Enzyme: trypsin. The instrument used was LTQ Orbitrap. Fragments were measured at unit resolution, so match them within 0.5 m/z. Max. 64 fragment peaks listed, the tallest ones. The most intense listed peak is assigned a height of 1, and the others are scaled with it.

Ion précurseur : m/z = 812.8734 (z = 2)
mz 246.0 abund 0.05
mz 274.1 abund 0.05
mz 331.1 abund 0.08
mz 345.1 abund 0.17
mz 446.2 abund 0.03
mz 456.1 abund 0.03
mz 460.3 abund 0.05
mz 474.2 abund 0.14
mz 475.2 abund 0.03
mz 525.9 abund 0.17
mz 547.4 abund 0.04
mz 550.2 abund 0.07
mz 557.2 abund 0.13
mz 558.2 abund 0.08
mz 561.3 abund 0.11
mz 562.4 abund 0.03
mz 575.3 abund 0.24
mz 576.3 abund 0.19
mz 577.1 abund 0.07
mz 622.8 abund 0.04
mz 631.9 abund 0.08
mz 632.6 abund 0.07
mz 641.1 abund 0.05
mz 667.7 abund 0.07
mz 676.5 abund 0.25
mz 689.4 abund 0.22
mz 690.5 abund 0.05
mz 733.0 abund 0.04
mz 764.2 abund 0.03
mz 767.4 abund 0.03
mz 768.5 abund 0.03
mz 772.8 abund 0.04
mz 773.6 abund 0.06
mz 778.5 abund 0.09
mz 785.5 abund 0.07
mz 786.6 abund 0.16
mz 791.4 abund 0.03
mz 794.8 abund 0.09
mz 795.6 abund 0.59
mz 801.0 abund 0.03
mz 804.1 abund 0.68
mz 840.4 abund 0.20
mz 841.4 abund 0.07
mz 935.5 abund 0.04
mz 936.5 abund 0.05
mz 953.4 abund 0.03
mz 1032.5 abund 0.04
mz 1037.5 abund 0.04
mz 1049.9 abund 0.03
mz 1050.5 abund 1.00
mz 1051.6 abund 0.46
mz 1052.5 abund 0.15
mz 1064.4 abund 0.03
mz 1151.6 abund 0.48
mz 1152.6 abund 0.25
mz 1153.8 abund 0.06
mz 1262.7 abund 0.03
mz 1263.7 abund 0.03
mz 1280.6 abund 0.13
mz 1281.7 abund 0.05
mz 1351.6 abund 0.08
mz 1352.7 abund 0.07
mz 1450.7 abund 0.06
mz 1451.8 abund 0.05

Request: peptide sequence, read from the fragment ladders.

The precursor has m/z 812.8734 and charge 2+, which gives a neutral mass of 1623.732 Da.

y series, read from the C-terminus, starting from water plus a proton (19.018):
y2 331.1: +312.1 = a gap consistent with R + R
y3 460.3: +129.2 = E
y4 561.3: +101.0 = T
y ion 689.4: +128.1 = a gap, perhaps K/Q, or A + G
y ion 840.4: +151.0 = residues left unassigned
y ion 953.4: +113.0 = L/I
y ion 1050.5: +97.1 = P
y ion 1151.6: +101.1 = T
y ion 1280.6: +129.0 = E
y ion 1351.6: +71.0 = A
What remains between the final y ion and the whole peptide (MH+)? 273.1 = a gap, perhaps C(+57.02) + L/I, or S + W

Stepping through the b ions from the N-terminus, beginning from a proton (1.007):
b2 274.1: +273.1 = a gap, perhaps C(+57.02) + L/I, or S + W
b3 345.1: +71.0 = A
b4 474.2: +129.1 = E
b5 575.3: +101.1 = T
b7 785.5: +210.2 = a gap, perhaps L/I + P
b ion 1064.4: +278.9 = residues left unassigned
b ion 1450.7: +386.3 = residues left unassigned
Taking water and the last b ion from MH+ leaves 156.0 = R

b 1450.7 plus y 331.1 differs from the neutral mass plus two protons by 156.1 = R

Together the steps give {273.1}AETPL{151.0}{128.1}TERR, with each open stretch written as its mass. Any L could be I.

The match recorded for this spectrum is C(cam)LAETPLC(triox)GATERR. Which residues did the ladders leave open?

Gap 273.1 -> C(cam)L (273.115)
Gap 151.0 -> C(triox) (150.994)
Gap 128.1 -> GA (128.059)
Whole peptide: calculated 1623.734 Da, measured 1623.732.

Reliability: good, 90%
Fragment assignments: 274.1 b2 | 331.1 y2 | 345.1 b3 | 446.2 a4 | 460.3 y3 | 474.2 b4 | 475.2 b4 iso1 | 525.9 y9(2+) | 557.2 b5-18 | 561.3 y4 | 562.4 y4 iso1 | 575.3 b5 | 676.5 y12(2+) | 689.4 y6 | 690.5 y6 iso1 | 733.0 y13(2+) | 767.4 b7-18 | 785.5 b7 | 804.1 p-18(2+) | 840.4 y7 | 841.4 y7 iso1 | 935.5 y8-18 | 953.4 y8 | 1032.5 y9-18 | 1050.5 y9 | 1051.6 y9 iso1 | 1064.4 b10 | 1151.6 y10 | 1152.6 y10 iso1 | 1262.7 y11-18 | 1280.6 y11 | 1281.7 y11 iso1 | 1351.6 y12 | 1352.7 y12 iso1 | 1450.7 b13 | 1451.8 b13 iso1